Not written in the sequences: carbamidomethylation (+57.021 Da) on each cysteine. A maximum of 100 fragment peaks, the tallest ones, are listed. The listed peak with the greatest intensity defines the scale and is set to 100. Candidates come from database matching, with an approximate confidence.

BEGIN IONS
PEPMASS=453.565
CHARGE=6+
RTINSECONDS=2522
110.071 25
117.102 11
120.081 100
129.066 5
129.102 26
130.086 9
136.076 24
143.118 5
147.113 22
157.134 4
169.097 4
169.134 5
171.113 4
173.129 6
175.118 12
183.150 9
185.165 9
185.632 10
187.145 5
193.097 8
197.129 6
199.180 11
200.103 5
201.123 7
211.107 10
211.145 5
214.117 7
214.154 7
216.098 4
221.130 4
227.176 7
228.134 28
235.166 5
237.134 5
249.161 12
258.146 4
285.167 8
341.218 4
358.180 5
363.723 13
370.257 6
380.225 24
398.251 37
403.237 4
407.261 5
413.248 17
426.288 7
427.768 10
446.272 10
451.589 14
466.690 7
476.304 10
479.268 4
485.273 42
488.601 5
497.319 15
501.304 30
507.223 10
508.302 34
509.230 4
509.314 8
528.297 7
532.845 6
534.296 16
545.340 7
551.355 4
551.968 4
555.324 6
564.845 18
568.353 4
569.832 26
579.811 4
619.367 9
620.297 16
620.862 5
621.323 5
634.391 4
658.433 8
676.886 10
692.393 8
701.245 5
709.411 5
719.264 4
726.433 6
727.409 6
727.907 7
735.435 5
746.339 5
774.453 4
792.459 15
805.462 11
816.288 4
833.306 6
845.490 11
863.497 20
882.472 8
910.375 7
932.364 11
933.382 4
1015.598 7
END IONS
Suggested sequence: VNESSHYDLAFTDVHFKPGQIRR (confidence 0.99)
Modifications: none
Intensity explained: 39%
Bonds covered: 11 of 22
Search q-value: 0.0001
Ions assigned: y1 = 175.118 | y6 = 726.433 | y6 2+ = 363.723 | y7 2+ = 427.768 | y8 2+ = 501.304 | y9 2+ = 569.832 | y9 3+ = 380.225 | y10 2+ = 619.367 | y10 3+ = 413.248 | y11 2+ = 676.886 | y11 3+ = 451.589 | y12 2+ = 727.409 | y12 3+ = 485.273 | y13 3+ = 534.296 | b2 = 214.117 | b8 = 932.364 | b8 2+ = 466.690 | y6-NH3 = 709.411 | imm H = 110.071 | imm F = 120.081 | imm Y = 136.076 | y12 2+ isotope = 727.907
Apparently also in the isolation window: RQIVAGTNLFIK (3+, m/z 453.94): y1 = 147.113 | b2 = 285.167 | b3 = 398.251 | b4 = 497.319 | b5 = 568.353 | y5 = 634.391 | y6 = 735.435 | y7 = 792.459 | y8 = 863.497

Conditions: The study covers Homo sapiens and Mus musculus. Recorded for this sample: strain: C57BL/6; material: cerebellum; genotype: wild type; extract: whole tissue lysate (8 M urea); method: Orbitrap Exploris 480. Proteins were digested with trypsin. Method used for fragmentation: HCD.